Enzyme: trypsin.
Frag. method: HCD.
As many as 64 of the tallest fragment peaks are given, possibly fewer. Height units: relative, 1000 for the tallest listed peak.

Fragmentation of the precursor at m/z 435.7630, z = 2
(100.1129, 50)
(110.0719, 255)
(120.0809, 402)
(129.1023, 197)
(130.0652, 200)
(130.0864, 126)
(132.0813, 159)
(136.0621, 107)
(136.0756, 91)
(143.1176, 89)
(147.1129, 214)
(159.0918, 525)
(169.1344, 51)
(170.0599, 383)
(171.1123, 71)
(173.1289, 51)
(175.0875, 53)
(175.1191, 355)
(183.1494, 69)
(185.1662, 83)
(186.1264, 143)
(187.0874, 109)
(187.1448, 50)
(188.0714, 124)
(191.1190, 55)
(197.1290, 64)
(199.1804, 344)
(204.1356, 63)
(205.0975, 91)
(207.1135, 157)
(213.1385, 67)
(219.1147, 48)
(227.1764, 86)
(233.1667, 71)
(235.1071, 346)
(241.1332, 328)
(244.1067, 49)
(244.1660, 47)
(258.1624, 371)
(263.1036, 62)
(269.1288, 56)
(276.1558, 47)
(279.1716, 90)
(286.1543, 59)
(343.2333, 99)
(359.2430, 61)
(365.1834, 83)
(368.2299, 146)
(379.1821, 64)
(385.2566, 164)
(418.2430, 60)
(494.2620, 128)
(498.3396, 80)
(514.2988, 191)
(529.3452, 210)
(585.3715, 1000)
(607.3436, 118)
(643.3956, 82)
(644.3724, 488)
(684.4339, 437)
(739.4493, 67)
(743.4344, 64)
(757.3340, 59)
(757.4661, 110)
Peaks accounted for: 585.3715: y5 | 159.0918: imm. W | 684.4339: y6 | 258.1624: a2 | 175.1191: y1 | 385.2566: y3 | 368.2299: y3-NH3 | 498.3396: y4 | 286.1543: b2
Best candidate: WVSLPIR
Match probability: 99%
Modifications: none
Elemental formula: C42H67N11O9
Calculated monoisotopic mass: 869.5123 Da
Bond coverage: 5 of 6
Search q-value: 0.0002
Observed mass: 869.511 Da
Order not fixed by the main ion series: P5-I6